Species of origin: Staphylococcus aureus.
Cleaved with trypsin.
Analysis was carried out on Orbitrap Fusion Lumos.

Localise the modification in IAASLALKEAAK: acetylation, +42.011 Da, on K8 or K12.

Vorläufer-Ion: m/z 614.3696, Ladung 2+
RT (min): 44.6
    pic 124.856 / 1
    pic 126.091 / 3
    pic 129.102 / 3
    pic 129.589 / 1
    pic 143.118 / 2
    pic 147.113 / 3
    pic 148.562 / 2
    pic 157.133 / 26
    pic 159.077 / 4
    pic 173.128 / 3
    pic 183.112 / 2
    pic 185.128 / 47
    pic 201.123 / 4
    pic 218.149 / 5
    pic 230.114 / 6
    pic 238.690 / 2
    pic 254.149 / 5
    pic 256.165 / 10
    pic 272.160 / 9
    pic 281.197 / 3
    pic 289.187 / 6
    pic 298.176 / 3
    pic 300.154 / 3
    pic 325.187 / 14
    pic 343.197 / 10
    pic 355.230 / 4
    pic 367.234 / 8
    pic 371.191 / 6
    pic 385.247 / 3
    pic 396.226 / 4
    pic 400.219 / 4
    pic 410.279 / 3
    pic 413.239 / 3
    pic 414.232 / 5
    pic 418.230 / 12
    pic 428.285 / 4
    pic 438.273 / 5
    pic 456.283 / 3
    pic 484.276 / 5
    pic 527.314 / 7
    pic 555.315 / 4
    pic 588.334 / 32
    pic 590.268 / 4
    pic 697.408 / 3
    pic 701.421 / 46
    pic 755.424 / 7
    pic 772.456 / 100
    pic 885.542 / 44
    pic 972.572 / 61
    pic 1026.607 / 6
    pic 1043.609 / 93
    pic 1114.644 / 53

Modified at K8: IAASLALK[+42.0106]EAAK. With the modification on K8 there is a fit to y2 at 218.149, y3 at 289.187 and y4 at 418.230; with it on K12 there is not.

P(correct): 0.90
Peak identities: 147.113 = y1 +K | 218.149 = y2 +A | 289.187 = y3 +A | 418.230 = y4 +E | 588.334 = y5 +K[+42.0106] | 701.421 = y6 +L | 772.456 = y7 +A | 885.542 = y8 +L | 972.572 = y9 +S | 1043.609 = y10 +A | 1114.644 = y11 +A | 185.128 = b2 +IA | 256.165 = b3 +A | 343.197 = b4 +S | 456.283 = b5 +L | 527.314 = b6 +A | 129.102 = y1-H2O | 201.123 = y2-NH3 | 272.160 = y3-NH3 | 400.219 = y4-H2O | 755.424 = y7-NH3 | 325.187 = b4-H2O | 438.273 = b5-H2O | 157.133 = a2 | 428.285 = a5 | 159.077 = int(AS) | 230.114 = int(AAS) | 300.154 = int(K[+42.0106]E) | 371.191 = int(K[+42.0106]EA) | 385.247 = int(SLAL) | 413.239 = int(LK[+42.0106]E) | 484.276 = int(ALK[+42.0106]E) | 126.091 = immonium K(ac)-NH3 | 143.118 = immonium K(ac)